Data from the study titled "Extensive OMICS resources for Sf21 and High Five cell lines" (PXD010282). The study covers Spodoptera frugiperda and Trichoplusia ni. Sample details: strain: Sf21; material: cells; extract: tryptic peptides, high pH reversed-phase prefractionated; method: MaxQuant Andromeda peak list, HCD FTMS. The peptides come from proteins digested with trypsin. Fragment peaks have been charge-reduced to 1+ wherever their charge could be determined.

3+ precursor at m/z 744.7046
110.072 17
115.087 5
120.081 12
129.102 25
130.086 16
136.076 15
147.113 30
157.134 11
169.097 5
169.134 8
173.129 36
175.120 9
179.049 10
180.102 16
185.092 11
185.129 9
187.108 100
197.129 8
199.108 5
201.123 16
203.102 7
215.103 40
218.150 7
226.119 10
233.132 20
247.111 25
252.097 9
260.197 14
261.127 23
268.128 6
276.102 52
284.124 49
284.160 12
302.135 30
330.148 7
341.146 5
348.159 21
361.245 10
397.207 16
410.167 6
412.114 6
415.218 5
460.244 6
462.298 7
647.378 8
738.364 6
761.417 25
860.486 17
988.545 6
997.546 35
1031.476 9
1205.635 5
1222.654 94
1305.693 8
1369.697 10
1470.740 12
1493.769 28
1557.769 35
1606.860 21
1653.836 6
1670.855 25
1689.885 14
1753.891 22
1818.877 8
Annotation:
  147.11 y(1) +K
  260.20 y(2) +L
  361.25 y(3) +T
  647.38 y(6) +GQT
  761.42 y(7) +N
  860.49 y(8) +V
  997.55 y(9) +H
  1222.65 y(11) +PQ
  1369.70 y(12) +M(+15.99)
  1470.74 y(13) +T
  1557.77 y(14) +S
  1670.86 y(15) +L
  215.10 b(2) +DV
  302.14 b(3) +S
  415.22 b(4) +L
  129.10 y(1)-H2O
  130.09 y(1)-NH3
  1205.64 y(11)-NH3
  1305.69 y(12)-CH4SO
  1493.77 y(14)-CH4SO
  1606.86 y(15)-CH4SO
  1653.84 y(15)-NH3
  1753.89 y(16)-CH4SO
  284.12 b(3)-H2O
  397.21 b(4)-H2O
  187.11 a(2)
  173.13 int. SL-CO
  185.09 int. TT-H2O
  201.12 int. SL
  203.10 int. TT
  226.12 int. PQ
  233.13 int. LM(+15.99)-CO
  261.13 int. LM(+15.99)
  330.15 int. SLM(+15.99)-H2O
  348.16 int. SLM(+15.99)
  110.07 imm. H
Call: DVSLM(+15.99)LSTM(+15.99)PQHVNGQTTLK
P(correct): 99%
Molecular formula: C93H158N26O33S2
Calculated mass: 2231.0926 Da
Precursor mass error: -0.3 ppm
Intensity explained: 74%
Bond coverage: 15 of 19
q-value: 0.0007